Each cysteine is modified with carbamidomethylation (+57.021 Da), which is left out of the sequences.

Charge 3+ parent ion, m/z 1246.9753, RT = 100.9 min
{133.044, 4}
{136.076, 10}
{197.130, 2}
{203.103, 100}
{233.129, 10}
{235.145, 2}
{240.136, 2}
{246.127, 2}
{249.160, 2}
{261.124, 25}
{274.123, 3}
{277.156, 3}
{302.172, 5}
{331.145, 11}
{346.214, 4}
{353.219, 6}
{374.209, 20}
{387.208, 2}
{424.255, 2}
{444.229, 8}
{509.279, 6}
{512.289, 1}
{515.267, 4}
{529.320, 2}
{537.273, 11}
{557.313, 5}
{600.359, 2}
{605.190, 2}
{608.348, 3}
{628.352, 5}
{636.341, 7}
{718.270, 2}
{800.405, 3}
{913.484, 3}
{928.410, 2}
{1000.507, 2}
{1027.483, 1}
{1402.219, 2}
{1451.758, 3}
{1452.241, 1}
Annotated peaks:
203.103	y2
302.172	y3
331.145	b3
444.229	b4
557.313	b5
628.352	b6
800.405	b8
913.484	b9
529.320	a5
600.359	a6
197.130	internal VP
233.129	internal PY-CO
246.127	internal LC-CO
249.160	internal YI-CO
261.124	internal PY
274.123	internal LC
277.156	internal YI
374.209	internal PYI
387.208	internal LCI
537.273	internal PYIY
636.341	internal PYIYV
133.044	immonium C(cam)
136.076	immonium Y
Interpretation: GLCIIAGDISPIDVITHVPILCEEADVPYIYVPS (confidence 90%)
Mods: only the fixed ones
Cleavages seen: 8 of 33
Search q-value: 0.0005
Species: Marchantia polymorpha
Order taken from the database: G1-C3, G7-D8, S10-Y31, P33-S34

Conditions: Biological source: Marchantia polymorpha. The digestion used trypsin. Note that the data were acquired on Q Exactive with HCD fragmentation.